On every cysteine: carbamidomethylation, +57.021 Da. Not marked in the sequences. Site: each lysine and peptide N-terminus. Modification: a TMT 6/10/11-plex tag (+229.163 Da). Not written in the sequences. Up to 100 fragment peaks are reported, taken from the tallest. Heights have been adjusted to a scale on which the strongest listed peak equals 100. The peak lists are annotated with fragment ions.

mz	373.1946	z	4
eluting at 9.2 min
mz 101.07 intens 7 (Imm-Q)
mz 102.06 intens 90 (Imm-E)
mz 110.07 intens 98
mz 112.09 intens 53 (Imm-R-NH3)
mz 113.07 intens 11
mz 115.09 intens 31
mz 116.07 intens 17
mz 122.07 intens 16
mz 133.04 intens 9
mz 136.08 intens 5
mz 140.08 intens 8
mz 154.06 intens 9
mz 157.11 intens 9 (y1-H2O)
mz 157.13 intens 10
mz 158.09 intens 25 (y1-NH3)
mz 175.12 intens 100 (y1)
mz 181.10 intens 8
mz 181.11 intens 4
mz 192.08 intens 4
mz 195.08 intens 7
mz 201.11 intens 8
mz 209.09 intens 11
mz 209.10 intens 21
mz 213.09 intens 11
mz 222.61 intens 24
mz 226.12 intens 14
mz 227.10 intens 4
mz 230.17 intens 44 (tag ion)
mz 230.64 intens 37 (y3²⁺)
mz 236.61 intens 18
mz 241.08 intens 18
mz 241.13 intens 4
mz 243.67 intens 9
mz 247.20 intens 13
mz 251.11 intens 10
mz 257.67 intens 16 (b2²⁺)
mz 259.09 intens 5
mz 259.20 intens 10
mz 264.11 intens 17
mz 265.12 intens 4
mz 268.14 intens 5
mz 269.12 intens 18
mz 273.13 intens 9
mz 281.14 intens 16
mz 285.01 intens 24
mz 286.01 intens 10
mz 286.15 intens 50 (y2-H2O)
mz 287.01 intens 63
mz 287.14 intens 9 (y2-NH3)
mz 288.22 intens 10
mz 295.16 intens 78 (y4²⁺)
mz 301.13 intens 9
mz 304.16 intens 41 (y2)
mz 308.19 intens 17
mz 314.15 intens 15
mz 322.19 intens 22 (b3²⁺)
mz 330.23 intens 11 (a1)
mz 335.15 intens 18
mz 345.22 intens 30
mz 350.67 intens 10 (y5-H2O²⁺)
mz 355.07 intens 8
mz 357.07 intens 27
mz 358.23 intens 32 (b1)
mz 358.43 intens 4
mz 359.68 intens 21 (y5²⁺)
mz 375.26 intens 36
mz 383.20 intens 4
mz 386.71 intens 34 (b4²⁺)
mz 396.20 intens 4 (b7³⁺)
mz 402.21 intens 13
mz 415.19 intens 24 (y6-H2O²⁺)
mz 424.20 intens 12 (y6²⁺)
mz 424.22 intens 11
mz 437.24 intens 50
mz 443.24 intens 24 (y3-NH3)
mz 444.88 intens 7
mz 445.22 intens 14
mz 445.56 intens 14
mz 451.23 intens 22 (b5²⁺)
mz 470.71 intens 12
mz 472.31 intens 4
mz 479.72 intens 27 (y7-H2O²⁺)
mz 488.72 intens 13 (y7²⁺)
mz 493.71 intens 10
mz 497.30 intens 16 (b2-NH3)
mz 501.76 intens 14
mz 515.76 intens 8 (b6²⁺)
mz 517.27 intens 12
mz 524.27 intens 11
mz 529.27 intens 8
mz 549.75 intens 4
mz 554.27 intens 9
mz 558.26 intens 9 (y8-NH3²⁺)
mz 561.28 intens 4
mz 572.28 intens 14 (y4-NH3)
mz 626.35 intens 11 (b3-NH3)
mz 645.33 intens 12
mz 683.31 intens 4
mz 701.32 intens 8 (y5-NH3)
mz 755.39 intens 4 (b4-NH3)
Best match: QREEEERER - near certain, 99%
Chemical formula: C56[13C]4H101N20[15N]O23
Explained intensity: 48%
Bonds covered: 8 of 8
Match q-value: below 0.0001
Protein: Golgi resident protein GCP60 (Acbd3, Q8BMP6)
Residues whose order the peaks leave open: none

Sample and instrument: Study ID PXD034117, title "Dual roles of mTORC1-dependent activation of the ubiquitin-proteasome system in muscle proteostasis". This sample is of Mus musculus origin. The sample: material: skeletal muscle. Proteins were digested with trypsin. Source instrument: Q Exactive HF.